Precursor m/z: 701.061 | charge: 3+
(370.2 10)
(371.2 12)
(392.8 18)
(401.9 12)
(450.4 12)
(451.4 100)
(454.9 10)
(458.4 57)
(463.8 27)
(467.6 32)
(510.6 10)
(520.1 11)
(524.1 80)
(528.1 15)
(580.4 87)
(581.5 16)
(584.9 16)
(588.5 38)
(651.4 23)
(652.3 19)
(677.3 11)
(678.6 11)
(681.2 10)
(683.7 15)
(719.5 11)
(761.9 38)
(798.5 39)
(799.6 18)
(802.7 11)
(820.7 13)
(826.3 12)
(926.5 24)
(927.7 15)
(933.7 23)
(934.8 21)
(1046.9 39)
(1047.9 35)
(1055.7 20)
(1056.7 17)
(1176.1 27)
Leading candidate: [+304.2071]-AELTTLLEQW[+31.9898]EK[+304.2071] [good, 90%]
Modifications: a TMTpro tag on the N-terminus, dioxidation on W10 and a TMTpro tag on K12
Formula: C82[13C]14H155N17[15N]4O30
Calculated monoisotopic mass: 2100.1600 Da
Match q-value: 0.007
Species: Homo sapiens
Residues the ladder does not order: A1-T4
Fragment ions: 451.4 is y(1), 458.4 is b(6)-H2O^2, 463.8 is y(4)^2, 467.6 is b(6)^2, 524.1 is b(7)^2, 580.4 is y(2), 581.5 is y(2) iso1, 584.9 is y(6)^2, 588.5 is b(8)^2, 719.5 is b(4), 761.9 is b(10)^2, 798.5 is y(3), 799.6 is y(3) iso1, 802.7 is b(5)-H2O, 820.7 is b(5), 826.3 is b(11)^2, 926.5 is y(4), 927.7 is y(4) iso1, 933.7 is b(6), 1046.9 is b(7), 1055.7 is y(5), 1056.7 is y(5) iso1

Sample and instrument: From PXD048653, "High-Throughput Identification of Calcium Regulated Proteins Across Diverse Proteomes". organism=Homo sapiens. Digestion was done with trypsin. Peptides were fragmented with CID and the spectra were recorded on Orbitrap Eclipse. MS2 resolution: low (0.5 m/z tolerance).